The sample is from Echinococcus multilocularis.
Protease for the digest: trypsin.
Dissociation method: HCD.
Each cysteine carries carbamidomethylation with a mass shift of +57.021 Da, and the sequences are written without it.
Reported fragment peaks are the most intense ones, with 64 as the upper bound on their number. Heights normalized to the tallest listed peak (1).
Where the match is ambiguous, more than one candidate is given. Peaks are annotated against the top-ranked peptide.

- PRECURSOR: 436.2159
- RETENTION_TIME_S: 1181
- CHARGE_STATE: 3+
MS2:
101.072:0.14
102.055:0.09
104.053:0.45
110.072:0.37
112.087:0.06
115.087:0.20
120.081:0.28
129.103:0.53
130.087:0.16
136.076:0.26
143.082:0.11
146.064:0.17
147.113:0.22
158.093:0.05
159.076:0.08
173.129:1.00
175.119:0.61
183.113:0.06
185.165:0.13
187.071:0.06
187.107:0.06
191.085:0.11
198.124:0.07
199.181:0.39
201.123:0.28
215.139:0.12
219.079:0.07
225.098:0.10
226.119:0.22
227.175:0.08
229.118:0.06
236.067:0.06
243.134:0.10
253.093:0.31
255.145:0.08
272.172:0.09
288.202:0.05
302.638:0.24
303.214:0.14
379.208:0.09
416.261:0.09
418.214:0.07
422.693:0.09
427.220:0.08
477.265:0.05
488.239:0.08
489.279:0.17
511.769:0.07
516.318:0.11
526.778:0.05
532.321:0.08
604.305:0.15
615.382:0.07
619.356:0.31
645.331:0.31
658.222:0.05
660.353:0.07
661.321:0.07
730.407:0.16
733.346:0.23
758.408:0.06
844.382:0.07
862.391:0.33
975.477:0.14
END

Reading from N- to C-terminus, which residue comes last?
Arginine (R)

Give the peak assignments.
{"y1 +R": 175.119, "y2 +K": 303.214, "y4 +GE": 489.279, "y5 +D": 604.305, "y6 +E": 733.346, "y7 +E": 862.391, "y8 +I": 975.477, "y8^2": 488.239, "b2 +MS": 219.079, "y1-NH3": 158.093, "y7-H2O": 844.382, "y7-H2O^2": 422.693, "a2": 191.085, "imm E": 102.055, "imm M": 104.053, "imm R-NH3": 112.087}

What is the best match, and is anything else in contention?
MSIIEEDGEKR, probability 0.99

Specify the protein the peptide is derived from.
Alpha-1,4 glucan phosphorylase (EmuJ_000501600, A0A068Y3L6), residues 425 to 435 (not unique: other genes encoding it, 1).

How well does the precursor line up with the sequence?
The theoretical m/z is 436.2151, which gives an error of +1.8 ppm.